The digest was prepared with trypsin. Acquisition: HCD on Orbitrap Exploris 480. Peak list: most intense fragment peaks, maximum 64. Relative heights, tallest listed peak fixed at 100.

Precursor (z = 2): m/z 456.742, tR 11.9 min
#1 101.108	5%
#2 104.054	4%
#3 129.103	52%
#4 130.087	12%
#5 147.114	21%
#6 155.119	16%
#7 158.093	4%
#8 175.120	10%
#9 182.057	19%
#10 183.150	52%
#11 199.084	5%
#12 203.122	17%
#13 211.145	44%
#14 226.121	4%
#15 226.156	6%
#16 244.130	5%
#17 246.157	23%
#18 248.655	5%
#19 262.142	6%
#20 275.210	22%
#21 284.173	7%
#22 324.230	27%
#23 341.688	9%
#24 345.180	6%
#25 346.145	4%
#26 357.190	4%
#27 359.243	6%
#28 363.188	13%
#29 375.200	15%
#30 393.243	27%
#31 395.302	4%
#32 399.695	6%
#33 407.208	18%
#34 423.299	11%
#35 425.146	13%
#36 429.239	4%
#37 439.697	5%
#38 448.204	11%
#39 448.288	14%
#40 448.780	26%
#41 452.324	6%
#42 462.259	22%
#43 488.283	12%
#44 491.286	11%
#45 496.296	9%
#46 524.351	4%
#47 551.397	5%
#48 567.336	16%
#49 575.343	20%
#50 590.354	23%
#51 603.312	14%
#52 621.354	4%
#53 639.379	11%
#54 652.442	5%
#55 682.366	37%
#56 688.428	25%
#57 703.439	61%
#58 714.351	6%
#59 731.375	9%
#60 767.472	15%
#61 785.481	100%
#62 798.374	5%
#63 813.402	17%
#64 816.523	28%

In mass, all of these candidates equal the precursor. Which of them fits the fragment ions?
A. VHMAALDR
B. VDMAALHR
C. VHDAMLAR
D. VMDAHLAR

The answer is VMDAHLAR, option D. b and y ions matched to peaks: 3 for A, 8 for B, 5 for C and 12 for D.

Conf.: 99%
Annotated peaks: 682.366: y6; 246.157: y2; 407.208: y7^2; 813.402: y7; 203.122: a2; 567.336: y5; 175.120: y1; 496.296: y4; 341.688: y6^2; 284.173: y5^2; 359.243: y3; 248.655: y4^2; 104.054: M immonium; 346.145: b3; 158.093: y1-17